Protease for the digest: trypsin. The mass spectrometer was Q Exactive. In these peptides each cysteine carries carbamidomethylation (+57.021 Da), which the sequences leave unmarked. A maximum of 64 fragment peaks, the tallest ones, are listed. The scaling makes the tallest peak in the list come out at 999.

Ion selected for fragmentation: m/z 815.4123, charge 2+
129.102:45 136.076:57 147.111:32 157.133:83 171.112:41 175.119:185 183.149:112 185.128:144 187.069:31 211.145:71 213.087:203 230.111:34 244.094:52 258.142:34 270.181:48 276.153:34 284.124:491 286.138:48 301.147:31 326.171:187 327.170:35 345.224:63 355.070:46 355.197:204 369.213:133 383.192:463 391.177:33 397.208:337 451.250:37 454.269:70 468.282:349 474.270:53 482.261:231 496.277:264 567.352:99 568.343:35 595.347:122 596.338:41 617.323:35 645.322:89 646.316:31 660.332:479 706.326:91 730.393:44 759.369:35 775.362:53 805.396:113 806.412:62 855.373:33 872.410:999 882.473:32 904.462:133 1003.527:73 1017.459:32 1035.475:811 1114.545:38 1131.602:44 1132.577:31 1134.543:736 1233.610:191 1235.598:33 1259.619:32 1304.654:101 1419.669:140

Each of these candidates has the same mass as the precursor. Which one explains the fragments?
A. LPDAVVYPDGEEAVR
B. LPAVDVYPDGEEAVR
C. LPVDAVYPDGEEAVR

Answer: A
For the b and y ions, the match counts are 16 for A, 12 for B and 12 for C.

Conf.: 0.99
Identified fragments:
* 136.08 = imm(Y)
* 171.11 = int(AV)
* 175.12 = y1
* 183.15 = a2
* 187.07 = int(DA)
* 211.15 = b2
* 213.09 = int(PD)
* 270.18 = int(AVV)
* 284.12 = int(PDA)
* 286.14 = int(DAV)
* 326.17 = b3
* 345.22 = y3
* 369.21 = a4
* 383.19 = int(PDAV)
* 397.21 = b4
* 468.28 = a5
* 474.27 = y4
* 482.26 = int(PDAVV)
* 496.28 = b5
* 567.35 = a6
* 595.35 = b6
* 645.32 = int(PDAVVY)
* 660.33 = y6
* 775.36 = y7
* 806.41 = precursor-H2O++
* 872.41 = y8
* 1017.46 = y9-H2O
* 1035.48 = y9
* 1134.54 = y10
* 1233.61 = y11
* 1304.65 = y12
* 1419.67 = y13